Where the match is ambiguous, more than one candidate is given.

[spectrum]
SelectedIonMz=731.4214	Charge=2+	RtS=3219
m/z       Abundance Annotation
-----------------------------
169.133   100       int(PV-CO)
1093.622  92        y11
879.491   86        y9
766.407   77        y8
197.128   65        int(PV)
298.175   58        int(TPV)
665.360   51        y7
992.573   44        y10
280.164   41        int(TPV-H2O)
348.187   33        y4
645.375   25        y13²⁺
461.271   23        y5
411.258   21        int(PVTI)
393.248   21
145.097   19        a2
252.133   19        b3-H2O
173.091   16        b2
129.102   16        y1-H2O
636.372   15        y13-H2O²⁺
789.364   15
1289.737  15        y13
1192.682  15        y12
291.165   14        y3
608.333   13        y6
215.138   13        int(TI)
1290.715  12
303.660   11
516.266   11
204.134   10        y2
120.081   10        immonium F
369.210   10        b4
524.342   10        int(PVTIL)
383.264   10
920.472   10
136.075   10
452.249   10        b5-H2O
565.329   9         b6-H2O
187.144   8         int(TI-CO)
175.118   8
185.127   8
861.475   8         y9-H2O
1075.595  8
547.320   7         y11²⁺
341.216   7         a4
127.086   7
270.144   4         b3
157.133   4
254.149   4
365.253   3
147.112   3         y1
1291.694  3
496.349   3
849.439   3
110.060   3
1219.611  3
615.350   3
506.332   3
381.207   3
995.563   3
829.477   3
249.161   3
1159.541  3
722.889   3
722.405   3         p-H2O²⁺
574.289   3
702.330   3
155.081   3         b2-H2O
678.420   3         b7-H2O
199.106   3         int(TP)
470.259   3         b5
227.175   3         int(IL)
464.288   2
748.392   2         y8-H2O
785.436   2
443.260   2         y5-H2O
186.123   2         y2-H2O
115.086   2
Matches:
1. ATPVTILTGFLGSGK, confident, 99%
Molecular formula: C67H112N16O20; Bond coverage: 13 of 14; Neutral mass: 1460.828 Da; Order not fixed by the main ion series: A1-T2

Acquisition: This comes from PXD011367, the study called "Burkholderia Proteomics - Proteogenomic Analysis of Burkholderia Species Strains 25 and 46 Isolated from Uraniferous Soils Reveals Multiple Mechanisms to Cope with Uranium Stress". In terms of species, the sample is from Burkholderia sp. H5.7(2011). Sample details: strain: SRS-46; genome: SAMN08567954; material: cells; treatment: uranyl nitrate; dose: 1000 µM uranium; time: 1 day; medium: 4 M medium with 0.04% yeast extract. Enzyme: trypsin. Mass spectrometer: Q Exactive.